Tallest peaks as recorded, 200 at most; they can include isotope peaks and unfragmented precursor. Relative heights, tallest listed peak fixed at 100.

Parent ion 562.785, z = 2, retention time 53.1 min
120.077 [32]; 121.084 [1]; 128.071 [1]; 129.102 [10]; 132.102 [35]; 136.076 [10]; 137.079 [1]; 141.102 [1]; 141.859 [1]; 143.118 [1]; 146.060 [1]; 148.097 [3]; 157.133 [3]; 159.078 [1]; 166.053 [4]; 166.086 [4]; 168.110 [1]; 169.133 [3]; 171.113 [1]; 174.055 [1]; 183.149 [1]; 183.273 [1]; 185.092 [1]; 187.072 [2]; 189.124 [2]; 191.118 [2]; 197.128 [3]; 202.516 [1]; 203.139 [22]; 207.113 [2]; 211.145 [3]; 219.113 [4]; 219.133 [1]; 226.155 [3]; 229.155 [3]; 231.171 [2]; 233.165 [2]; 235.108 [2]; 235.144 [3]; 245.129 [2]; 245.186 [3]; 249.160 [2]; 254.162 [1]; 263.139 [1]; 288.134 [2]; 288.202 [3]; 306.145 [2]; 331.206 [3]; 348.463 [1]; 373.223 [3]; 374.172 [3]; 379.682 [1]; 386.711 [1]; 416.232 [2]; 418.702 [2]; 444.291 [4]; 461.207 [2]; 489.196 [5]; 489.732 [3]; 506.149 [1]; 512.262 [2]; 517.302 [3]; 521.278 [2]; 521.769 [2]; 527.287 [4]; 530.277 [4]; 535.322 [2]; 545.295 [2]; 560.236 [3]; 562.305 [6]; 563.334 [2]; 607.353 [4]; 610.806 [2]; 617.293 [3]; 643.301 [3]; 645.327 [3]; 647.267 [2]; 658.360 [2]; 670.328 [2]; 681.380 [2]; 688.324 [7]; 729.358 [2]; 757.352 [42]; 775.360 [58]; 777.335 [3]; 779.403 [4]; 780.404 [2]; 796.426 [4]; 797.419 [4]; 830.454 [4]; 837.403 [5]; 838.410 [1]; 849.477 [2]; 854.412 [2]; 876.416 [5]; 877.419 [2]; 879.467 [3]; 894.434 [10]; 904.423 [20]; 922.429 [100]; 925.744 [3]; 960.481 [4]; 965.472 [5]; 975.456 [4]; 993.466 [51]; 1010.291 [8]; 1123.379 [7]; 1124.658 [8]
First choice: KPFEDASFAL (99%)
Mods: none
Theoretical neutral mass: 1123.5550 Da
Backbone bonds with an ion: 7 of 9
Protein's organism: Homo sapiens
Assigned peaks:
| m/z | ion |
|---|---|
| 132.102 | y1 |
| 159.078 | internal AS |
| 187.072 | internal DA |
| 191.118 | internal FA-CO |
| 203.139 | y2 |
| 207.113 | internal SF-CO |
| 219.113 | internal FA |
| 226.155 | b2 |
| 235.108 | internal SF |
| 245.129 | internal PF |
| 288.134 | internal ASF-H2O |
| 306.145 | internal ASF |
| 373.223 | b3 |
| 374.172 | internal PFE |
| 489.196 | internal PFED |
| 560.236 | internal PFEDA |
| 617.293 | b5 |
| 647.267 | internal PFEDAS |
| 688.324 | b6 |
| 757.352 | b7-H2O |
| 775.360 | b7 |
| 894.434 | a8 |
| 904.423 | b8-H2O |
| 922.429 | b8 |
| 965.472 | a9 |
| 975.456 | b9-H2O |
| 993.466 | b9 |

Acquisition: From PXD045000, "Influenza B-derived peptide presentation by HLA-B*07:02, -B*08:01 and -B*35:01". The sample is from Homo sapiens. Conditions of this sample: strain: C1R.B*07:02; material: B-lymphoblastoid cells; genotype: transfected with HLA-B*07:02; treatment: uninfected; extract: HLA class I peptides immunopurified with W6/32 antibody; fraction: pool 3. Proteolytic digestion was not part of the sample preparation. Spectrometer: Q Exactive.